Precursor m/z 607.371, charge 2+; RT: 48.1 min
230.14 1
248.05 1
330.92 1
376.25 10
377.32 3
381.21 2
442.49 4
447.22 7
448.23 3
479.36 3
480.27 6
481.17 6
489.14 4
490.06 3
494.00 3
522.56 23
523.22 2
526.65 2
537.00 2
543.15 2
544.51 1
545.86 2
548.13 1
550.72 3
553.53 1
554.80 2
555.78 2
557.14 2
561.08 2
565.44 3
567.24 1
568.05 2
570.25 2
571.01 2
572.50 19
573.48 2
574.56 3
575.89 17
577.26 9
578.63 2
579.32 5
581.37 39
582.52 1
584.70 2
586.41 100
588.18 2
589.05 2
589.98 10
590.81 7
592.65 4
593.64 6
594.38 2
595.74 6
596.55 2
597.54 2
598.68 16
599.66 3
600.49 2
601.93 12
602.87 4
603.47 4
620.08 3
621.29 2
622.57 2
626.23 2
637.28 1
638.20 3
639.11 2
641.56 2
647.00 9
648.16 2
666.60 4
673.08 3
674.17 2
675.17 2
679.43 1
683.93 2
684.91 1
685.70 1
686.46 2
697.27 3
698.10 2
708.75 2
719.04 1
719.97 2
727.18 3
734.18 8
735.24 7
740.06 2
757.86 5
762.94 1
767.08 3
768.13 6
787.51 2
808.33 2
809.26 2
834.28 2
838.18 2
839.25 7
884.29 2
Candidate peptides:
1. GLPLVSAEAK[+229.1629] 99%
Elemental formula: C52[13C]4H97N12[15N]O16; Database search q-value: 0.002; From protein: [F-actin]-monooxygenase MICAL3 (Mical3, Q8CJ19); Position in protein: 1577-1586; Precursor neutral mass: 1212.727 Da; Stretches of unproven order: G1-L2, P3-L4
Peak identities:
mz,ion
522.56,y8^2+
376.25,y1
647.00,y4
734.18,y5
447.22,y2
480.27,b5
377.32,y1 isotope
638.20,b7
381.21,b4
838.18,b9
648.16,y4 isotope

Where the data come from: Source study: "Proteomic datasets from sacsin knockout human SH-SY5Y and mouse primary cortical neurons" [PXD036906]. The specimen is from Mus musculus. Protease for the digest: trypsin. Ions fragmented via CID. Expect fragment mass errors of up to 0.5 m/z.